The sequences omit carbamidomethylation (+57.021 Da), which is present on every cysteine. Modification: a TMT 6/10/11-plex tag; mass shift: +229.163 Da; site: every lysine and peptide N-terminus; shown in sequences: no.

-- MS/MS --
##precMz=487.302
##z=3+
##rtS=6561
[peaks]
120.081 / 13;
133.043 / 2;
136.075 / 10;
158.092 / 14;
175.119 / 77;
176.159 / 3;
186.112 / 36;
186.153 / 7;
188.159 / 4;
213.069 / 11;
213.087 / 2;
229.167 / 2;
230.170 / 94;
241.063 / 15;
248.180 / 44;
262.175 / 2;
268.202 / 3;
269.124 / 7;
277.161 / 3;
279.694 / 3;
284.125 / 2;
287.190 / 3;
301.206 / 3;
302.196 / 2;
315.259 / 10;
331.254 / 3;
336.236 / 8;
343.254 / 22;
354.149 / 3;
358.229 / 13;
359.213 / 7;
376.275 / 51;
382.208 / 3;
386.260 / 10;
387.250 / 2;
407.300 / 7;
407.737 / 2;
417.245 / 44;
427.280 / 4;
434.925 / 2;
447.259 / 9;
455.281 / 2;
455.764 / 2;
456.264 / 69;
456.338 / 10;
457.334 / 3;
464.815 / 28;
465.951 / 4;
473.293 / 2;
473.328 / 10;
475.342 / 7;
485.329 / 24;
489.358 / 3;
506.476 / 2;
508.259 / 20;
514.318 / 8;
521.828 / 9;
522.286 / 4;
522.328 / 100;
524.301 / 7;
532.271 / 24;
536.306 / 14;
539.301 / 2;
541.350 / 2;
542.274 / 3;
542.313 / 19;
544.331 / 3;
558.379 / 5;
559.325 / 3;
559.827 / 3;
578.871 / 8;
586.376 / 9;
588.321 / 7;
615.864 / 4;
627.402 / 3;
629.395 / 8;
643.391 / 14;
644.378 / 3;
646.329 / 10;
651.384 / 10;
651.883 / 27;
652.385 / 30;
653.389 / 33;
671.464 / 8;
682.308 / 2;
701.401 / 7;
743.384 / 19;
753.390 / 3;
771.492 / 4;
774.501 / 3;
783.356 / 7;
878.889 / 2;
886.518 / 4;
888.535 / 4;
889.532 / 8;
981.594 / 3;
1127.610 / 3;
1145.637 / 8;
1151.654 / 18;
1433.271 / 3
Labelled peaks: 175.119 y1, 417.245 y3, 532.271 y4, 559.325 y7²⁺, 343.254 b1, 456.338 b2, 407.300 b3²⁺, 464.815 b4²⁺, 522.328 b5²⁺, 578.871 b6²⁺, 643.391 b7²⁺, 158.092 y1-NH3, 315.259 a1, 586.376 internal IKD, 588.321 internal KDD, 701.401 internal IKDD, 230.170 whole tag, 559.827 y7²⁺ M+1
Candidate peptides:
* LIKDDIER | very high
PTMs: only the fixed ones | Calculated monoisotopic mass: 1458.8812 Da | Explained intensity: 39% | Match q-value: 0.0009 | Precursor neutral mass: 1458.884 Da

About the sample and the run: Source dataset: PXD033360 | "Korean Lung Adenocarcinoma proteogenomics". Species sampled: Homo sapiens. Conditions of this sample: material: lung tissue; clinical group: never-smoker lung adenocarcinoma without EGFR or ALK alteration; extract: tryptic peptides, high-pH reversed-phase fraction, global proteome; fraction: 5. Proteolytic enzyme: trypsin. MS/MS on Q Exactive, fragmentation by HCD.